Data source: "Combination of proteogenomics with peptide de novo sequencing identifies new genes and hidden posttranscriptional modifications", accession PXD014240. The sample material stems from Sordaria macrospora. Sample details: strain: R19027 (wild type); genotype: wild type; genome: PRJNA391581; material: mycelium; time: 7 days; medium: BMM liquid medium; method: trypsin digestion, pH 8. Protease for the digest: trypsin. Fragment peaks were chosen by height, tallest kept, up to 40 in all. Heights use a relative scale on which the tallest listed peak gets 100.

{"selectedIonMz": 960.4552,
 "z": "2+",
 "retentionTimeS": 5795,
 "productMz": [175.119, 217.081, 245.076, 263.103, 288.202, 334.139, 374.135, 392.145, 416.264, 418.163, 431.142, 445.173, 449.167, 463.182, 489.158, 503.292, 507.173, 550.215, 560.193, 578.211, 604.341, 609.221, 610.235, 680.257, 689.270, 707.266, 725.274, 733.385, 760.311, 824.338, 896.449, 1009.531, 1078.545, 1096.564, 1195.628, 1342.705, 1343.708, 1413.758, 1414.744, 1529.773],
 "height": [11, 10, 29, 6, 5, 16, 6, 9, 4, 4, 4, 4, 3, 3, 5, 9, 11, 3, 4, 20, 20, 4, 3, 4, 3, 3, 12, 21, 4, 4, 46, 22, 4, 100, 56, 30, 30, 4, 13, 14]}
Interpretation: DEFDAFVSLYETSQIR
Match confidence: 99%
Alternatives: -
Precursor error: +0.5 ppm | Intensity explained: 89% | Backbone bonds with an ion: 14 of 15 | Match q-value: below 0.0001 | From protein: Amidase domain-containing protein (SMACR_07005, A0A8S8ZT19) | Protein positions: 429-444 | Observed mass: 1918.896 Da
Identified fragments: 175.119 [y1] | 217.081 [a2] | 245.076 [b2] | 263.103 [int(FD)] | 288.202 [y2] | 334.139 [int(FDA)] | 374.135 [b3-H2O] | 392.145 [b3] | 416.264 [y3] | 463.182 [int(EFDA)] | 489.158 [b4-H2O] | 503.292 [y4] | 507.173 [b4] | 550.215 [a5] | 560.193 [b5-H2O] | 578.211 [b5] | 604.341 [y5] | 707.266 [b6-H2O] | 725.274 [b6] | 733.385 [y6] | 824.338 [b7] | 896.449 [y7] | 1009.531 [y8] | 1078.545 [y9-H2O] | 1096.564 [y9] | 1195.628 [y10] | 1342.705 [y11] | 1343.708 [y11 M+1] | 1413.758 [y12]